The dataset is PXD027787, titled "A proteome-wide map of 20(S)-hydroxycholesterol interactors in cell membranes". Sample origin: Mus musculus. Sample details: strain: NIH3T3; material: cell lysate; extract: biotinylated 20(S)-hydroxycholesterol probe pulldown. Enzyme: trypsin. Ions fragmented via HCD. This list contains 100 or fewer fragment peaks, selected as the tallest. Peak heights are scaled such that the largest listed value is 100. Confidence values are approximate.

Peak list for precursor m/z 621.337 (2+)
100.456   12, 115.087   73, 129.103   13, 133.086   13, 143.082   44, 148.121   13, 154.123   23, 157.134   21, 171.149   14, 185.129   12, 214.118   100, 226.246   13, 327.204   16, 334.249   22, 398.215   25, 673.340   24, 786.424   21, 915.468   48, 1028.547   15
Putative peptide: [Carbamyl]-VALEIFQHNK, good
Intensity explained: 79%
Bond coverage: 6 of 9
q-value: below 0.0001
Source protein: Large ribosomal subunit protein mL39 (Mrpl39, Q9JKF7)
Location: 222-231
Taxon: Mus musculus
Precursor neutral mass: 1240.659 Da
Residues the ladder does not order: F6-Q7, H8-K10
Annotation:
y3 +HNK 398.215
y5 +FQ 673.340
y6 +I 786.424
y7 +E 915.468
y8 +L 1028.547
b1 +[Carbamyl]-V 143.082
b2 +A 214.118
b3 +L 327.204
y1-H2O 129.103
a1 115.087
internal-AL-CO 157.134
internal-AL 185.129